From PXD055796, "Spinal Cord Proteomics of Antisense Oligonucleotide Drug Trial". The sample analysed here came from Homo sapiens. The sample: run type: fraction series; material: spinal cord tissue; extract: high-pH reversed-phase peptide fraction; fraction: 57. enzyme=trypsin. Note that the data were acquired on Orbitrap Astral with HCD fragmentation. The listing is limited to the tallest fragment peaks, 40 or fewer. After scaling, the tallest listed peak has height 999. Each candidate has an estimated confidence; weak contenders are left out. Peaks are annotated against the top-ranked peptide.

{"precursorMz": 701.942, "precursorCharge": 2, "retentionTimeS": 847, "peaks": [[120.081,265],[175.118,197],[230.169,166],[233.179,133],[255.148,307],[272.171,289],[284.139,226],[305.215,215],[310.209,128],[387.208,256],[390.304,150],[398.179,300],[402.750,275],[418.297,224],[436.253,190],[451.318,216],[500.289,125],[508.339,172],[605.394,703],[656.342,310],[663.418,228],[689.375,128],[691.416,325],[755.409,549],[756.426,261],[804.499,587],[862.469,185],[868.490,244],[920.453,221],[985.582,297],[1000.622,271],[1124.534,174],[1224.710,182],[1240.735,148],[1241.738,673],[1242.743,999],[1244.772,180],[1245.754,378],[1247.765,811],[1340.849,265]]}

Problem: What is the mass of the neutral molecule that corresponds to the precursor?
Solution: 1401.869 Da, found by subtracting 1.00728 from the m/z and multiplying the difference by 2.

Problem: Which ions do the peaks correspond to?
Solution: 175.12 y1, 272.17 y2, 985.58 y8, 418.30 b1, 691.42 b3, 804.50 b4, 1000.62 b6-H2O, 390.30 a1, 663.42 a3, 387.21 int(C[Carbamidomethyl]LL), 500.29 int(C[Carbamidomethyl]LLL), 305.22 intact tag

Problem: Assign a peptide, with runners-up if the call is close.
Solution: {"[TMTpro]-LC[Carbamidomethyl]LLLTLPR": "secure, 99%"}

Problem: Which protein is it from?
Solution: WD repeat-containing protein 47 (WDR47, O94967), residues 137 to 145.

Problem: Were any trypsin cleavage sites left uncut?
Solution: Missed sites: 0.

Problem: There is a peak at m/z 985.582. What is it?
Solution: Identity of m/z 985.582: y8 - the last 8 residues (CLLLTLPR), charge 1+.

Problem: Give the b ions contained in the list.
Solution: b1, b3 and b4.